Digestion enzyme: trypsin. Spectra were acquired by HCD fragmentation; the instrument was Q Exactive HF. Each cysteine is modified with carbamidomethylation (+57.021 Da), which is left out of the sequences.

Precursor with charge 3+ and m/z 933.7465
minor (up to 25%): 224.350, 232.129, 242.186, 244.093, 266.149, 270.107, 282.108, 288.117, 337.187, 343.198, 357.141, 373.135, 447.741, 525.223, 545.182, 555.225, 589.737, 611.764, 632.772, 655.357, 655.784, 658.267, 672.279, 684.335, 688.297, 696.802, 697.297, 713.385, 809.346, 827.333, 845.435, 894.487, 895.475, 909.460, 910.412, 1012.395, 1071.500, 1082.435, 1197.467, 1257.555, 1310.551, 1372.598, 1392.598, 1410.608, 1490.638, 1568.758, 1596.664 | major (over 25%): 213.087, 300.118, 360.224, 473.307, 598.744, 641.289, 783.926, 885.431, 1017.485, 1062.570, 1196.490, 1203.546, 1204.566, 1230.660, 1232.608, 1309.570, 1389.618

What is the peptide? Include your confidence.
SPDGSVEHTGDNLTGEGEGDDEQIKVN
Conf.: almost certain
Alternative assignments: none found

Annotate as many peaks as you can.
213.087 = internal PD, 232.129 = y2, 242.186 = internal IK, 244.093 = internal GEG, 270.107 = internal PDG, 282.108 = b3-H2O, 288.117 = internal TGE, 300.118 = b3, 343.198 = y3-NH3, 357.141 = b4, 360.224 = y3, 373.135 = internal DEQ, 473.307 = y4, 525.223 = b6-H2O, 589.737 = b12-H2O 2+, 598.744 = b12 2+, 672.279 = b7, 696.802 = b14-H2O 2+, 697.297 = b14-NH3 2+, 713.385 = y6-NH3, 809.346 = b8, 845.435 = y7, 1017.485 = y9, 1082.435 = b11, 1196.490 = b12, 1203.546 = y11, 1309.570 = b13, 1372.598 = y13-NH3, 1389.618 = y13, 1392.598 = b14-H2O, 1410.608 = b14, 1490.638 = y14, 1596.664 = b16

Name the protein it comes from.
TerD family protein (OGH68_19900, A0ABY6IC04), residues 68 to 94; it is shared, with other genes numbering 1.